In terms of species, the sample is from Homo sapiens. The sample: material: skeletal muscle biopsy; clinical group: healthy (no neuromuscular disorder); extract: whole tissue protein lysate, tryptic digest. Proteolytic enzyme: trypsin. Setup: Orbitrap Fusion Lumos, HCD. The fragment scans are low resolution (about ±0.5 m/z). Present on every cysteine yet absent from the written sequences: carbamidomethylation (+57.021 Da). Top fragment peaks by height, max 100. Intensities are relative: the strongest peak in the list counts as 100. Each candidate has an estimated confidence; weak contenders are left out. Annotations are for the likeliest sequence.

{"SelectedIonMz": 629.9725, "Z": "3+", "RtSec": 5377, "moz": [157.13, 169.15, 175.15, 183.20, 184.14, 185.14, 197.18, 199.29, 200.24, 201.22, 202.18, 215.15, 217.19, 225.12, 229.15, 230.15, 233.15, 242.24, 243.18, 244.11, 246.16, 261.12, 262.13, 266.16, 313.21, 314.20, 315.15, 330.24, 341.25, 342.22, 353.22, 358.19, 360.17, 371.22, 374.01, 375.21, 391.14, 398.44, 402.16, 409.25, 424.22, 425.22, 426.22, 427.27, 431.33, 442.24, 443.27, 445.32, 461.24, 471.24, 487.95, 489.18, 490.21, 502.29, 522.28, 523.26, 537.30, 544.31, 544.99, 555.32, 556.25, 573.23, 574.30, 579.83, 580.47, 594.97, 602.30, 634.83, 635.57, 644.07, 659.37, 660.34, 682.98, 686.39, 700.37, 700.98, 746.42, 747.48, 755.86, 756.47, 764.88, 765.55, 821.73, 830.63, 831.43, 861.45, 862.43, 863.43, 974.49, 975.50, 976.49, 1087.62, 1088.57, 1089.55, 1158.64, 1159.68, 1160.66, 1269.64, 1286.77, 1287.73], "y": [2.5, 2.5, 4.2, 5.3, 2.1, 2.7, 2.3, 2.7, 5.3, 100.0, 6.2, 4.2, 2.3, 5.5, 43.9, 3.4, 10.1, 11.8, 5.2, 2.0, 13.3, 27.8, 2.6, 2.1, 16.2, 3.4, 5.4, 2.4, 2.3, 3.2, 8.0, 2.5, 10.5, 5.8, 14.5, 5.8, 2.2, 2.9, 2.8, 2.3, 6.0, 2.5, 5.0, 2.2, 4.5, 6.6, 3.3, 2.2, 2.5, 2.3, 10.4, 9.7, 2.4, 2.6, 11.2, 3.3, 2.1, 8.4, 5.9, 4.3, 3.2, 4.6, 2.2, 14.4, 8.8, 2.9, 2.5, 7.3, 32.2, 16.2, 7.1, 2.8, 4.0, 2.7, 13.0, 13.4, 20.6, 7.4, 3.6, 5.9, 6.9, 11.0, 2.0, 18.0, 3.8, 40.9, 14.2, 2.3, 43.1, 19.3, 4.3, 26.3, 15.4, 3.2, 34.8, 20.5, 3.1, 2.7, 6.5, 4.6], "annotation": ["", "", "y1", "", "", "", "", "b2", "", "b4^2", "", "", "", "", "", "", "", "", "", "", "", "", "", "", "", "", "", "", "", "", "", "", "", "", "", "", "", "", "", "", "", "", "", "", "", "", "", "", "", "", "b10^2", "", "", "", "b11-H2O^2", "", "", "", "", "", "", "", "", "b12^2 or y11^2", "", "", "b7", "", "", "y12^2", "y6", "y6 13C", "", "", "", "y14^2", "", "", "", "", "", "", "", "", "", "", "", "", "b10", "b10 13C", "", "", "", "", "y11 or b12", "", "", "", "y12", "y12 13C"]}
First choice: TPSDSGGQEDSPAKGLSVR (60%) / EALERFDHSPTPSASSR picked at isotope +1 (5%)
Observed mass: 1886.896 Da